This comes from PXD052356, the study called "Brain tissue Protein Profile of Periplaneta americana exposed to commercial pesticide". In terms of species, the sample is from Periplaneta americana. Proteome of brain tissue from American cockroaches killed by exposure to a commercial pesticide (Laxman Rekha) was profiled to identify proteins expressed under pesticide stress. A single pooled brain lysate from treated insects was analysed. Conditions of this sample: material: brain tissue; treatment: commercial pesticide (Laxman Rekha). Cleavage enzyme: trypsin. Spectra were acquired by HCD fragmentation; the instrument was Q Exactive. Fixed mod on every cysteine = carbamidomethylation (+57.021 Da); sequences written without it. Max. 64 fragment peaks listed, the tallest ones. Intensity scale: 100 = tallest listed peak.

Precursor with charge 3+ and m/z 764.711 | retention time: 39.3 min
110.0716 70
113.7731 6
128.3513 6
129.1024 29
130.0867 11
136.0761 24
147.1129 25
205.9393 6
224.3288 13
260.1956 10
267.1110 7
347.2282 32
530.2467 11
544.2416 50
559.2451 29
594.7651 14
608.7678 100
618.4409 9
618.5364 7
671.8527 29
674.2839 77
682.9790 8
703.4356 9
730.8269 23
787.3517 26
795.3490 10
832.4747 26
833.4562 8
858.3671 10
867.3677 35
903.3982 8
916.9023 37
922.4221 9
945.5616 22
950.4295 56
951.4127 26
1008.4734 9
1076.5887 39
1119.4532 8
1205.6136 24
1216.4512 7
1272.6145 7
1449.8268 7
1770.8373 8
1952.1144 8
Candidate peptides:
1. TREGN[Deamidated]DLYHEMIESGVISLK, fairly high, 95%
Calculated monoisotopic mass: 2291.1104 Da | Bond coverage: 14 of 19 | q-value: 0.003 | Protein: ATP synthase subunit beta (A0A481SN44) | Species: Periplaneta americana | Order not shown by the fragments: T1-N5, S14-G15
Identified fragments:
110.07,immonium H
129.10,y1-H2O
130.09,y1-NH3
136.08,immonium Y
147.11,y1
260.20,y2
347.23,y3
544.24,b9^2+
559.25,b5
608.77,b10^2+
671.85,y12^2+
674.28,b6
703.44,y7
730.83,b12^2+
787.35,b7
795.35,b13^2+
832.47,y8
858.37,b15-H2O^2+
867.37,b15^2+
916.90,b16^2+
922.42,a8
945.56,y9
950.43,b8
1076.59,y10